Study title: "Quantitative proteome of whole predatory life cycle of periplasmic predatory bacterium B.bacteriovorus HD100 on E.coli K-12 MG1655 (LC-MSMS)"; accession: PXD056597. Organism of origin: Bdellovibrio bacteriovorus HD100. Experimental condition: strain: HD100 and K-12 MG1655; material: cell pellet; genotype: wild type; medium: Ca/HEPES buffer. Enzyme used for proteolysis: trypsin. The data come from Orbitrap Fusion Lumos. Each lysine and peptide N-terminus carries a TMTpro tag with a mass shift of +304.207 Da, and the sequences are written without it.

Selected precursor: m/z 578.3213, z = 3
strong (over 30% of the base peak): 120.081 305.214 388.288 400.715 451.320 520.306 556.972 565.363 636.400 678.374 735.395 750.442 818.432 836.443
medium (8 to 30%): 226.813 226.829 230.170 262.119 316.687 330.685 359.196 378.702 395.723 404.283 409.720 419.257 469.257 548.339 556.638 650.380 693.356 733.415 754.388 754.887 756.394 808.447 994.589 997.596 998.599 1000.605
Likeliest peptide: GGTGTGTFNANK [99%]
Formula: C62[13C]14H123N17[15N]4O24
Calculated monoisotopic mass: 1731.9401 Da
Precursor error: +1.1 ppm
Intensity explained: 61%
Source protein: Cell wall surface anchor family protein (Bd3182, Q6MIH5)
Neutral mass: 1731.942 Da
Fragment assignments: 120.081 is F immonium, 262.119 is int(FN), 305.214 is cleaved tag, 419.257 is b2, 451.320 is y1, 520.306 is b3, 548.339 is y2-NH3, 565.363 is y2, 636.400 is y3, 650.380 is a5, 678.374 is b5, 733.415 is y4-NH3, 735.395 is b6, 750.442 is y4, 808.447 is a7, 818.432 is b7-H2O, 836.443 is b7